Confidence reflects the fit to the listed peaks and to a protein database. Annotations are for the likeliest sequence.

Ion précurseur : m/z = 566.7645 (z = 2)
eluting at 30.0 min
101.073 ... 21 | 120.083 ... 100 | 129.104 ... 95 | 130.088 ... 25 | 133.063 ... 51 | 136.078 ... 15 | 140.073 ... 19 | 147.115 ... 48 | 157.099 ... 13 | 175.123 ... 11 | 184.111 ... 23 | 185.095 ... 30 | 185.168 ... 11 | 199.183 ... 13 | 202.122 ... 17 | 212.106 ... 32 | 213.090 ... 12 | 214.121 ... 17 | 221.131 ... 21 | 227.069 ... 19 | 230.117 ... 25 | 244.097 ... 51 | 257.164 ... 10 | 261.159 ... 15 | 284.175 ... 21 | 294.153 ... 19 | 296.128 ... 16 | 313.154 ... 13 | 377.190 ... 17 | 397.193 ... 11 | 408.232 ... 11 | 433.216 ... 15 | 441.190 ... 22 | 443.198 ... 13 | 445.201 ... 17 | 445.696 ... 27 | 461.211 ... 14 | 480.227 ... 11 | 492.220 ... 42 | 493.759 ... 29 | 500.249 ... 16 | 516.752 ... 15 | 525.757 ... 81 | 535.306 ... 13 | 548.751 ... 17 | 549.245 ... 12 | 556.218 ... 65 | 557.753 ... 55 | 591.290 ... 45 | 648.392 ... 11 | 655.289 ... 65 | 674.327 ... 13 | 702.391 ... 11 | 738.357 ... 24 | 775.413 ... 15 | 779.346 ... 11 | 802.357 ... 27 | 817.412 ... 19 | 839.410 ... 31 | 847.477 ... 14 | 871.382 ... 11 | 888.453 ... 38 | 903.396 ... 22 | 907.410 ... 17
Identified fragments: [(147.12, "y1"), (294.15, "y2"), (441.19, "y3"), (556.22, "y4"), (655.29, "y5"), (802.36, "y6"), (230.12, "b2"), (129.10, "y1-18"), (130.09, "y1-17"), (377.19, "y3-64"), (492.22, "y4-64"), (591.29, "y5-64"), (738.36, "y6-64"), (839.41, "y7-64"), (443.20, "y7-18^2"), (212.11, "b2-18"), (213.09, "b2-17"), (313.15, "b3-18"), (461.21, "b4-17"), (674.33, "b6-18"), (101.07, "a1"), (202.12, "a2"), (557.75, "p-18^2"), (120.08, "imm F")]
Shortlist:
1) QTTFVDM(ox)M(ox)K (confidence 0.99)
Elemental formula: C47H77N11O17S2
Explained intensity: 51%
Bond coverage: 7 of 8
Taxon: Brochothrix thermosphacta
Measured neutral mass: 1131.514 Da
Order taken from the database: Q1-T2

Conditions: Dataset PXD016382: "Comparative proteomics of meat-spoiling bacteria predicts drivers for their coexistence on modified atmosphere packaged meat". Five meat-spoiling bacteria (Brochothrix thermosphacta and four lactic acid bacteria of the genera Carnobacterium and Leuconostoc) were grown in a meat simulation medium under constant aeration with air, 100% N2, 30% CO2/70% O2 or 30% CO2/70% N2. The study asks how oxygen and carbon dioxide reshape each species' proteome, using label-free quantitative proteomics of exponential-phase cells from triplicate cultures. Digestion was done with trypsin. Instrument = Q Exactive HF-X; fragmentation = HCD.